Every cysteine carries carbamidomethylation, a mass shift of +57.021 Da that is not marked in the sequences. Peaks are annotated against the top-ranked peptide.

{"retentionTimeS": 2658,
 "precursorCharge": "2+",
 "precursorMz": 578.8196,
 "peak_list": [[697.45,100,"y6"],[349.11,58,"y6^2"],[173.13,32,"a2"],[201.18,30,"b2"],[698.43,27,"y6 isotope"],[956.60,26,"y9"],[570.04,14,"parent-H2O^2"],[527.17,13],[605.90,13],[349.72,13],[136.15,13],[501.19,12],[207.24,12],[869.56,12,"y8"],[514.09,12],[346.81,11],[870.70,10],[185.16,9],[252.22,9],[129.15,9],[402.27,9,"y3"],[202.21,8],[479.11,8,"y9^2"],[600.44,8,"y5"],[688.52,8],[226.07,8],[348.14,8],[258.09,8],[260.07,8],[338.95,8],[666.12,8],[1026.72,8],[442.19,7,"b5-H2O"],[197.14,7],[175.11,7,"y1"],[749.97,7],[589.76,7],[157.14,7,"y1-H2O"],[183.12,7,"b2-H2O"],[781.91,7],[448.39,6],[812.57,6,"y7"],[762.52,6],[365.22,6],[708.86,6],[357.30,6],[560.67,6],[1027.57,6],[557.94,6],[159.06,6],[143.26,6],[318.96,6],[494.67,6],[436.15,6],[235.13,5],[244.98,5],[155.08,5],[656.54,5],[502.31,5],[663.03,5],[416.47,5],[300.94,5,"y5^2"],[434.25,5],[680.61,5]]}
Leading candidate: LSSGDPVVNLR
ID confidence: almost certain, 99%
Chemical formula: C49H85N15O17
Calculated monoisotopic mass: 1155.6248 Da
Cleavages seen: 7 of 10
Order not fixed by the main ion series: L1-S2, N9-L10

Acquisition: The sample was taken from Methylorubrum extorquens PA1. Conditions of this sample: strain: PA1; material: bacterial cells. Digest: trypsin. Acquisition: HCD on Orbitrap Fusion. Fragments were measured at unit resolution, so match them within 0.5 m/z.